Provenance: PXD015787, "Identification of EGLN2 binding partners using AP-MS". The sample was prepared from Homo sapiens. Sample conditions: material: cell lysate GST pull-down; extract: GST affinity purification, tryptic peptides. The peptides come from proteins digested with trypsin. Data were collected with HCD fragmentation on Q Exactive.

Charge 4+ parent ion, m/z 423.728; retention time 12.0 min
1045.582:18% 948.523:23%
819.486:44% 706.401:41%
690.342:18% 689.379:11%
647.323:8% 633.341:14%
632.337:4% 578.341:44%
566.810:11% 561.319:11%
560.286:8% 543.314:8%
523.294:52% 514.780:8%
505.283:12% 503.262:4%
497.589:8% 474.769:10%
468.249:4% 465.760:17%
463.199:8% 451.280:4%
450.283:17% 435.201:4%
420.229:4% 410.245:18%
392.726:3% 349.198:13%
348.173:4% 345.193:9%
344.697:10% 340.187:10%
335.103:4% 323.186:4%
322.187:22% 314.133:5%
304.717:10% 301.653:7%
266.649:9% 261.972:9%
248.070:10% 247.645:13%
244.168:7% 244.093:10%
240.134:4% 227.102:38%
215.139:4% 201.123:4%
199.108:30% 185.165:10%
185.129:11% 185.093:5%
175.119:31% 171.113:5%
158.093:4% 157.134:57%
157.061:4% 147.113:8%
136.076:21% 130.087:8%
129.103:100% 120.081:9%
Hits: {"ALKSC[Carbamidomethyl]SPELQQKFR": "high, 99%"}
Modified residues: carbamidomethylation on C5 | Bonds covered: 11 of 13 | Protein match: Carbonyl reductase [NADPH] 1 (CBR1, P16152) | Protein positions: 146-159 | Taxon: Homo sapiens | Observed mass: 1690.883 Da
Explained peaks: a2 (157.134); y8++ (523.294); y6 (819.486); y4 (578.341); y5 (706.401); int. PE (227.102); y1 (175.119); int. PE-CO (199.108); y7 (948.523); y2 (322.187); y8 (1045.582); y6++ (410.245); y11++ (690.342); y3 (450.283); y7-H2O++ (465.760); y8+++ (349.198); y4-NH3 (561.319); y5-NH3 (689.379); y9++ (566.810); b2 (185.129); y7++ (474.769); int. PEL (340.187); int. SC[Carbamidomethyl] (248.070); imm F (120.081); y5-NH3++ (345.193); int. KSC[Carbamidomethyl]S (463.199); b5 (560.286); b6 (647.323); y8-NH3++ (514.780); int. SP (185.093); int. SPE (314.133); y12+++ (503.262); y1-NH3 (158.093); int. SC[Carbamidomethyl]S (335.103); int. PELQ (468.249)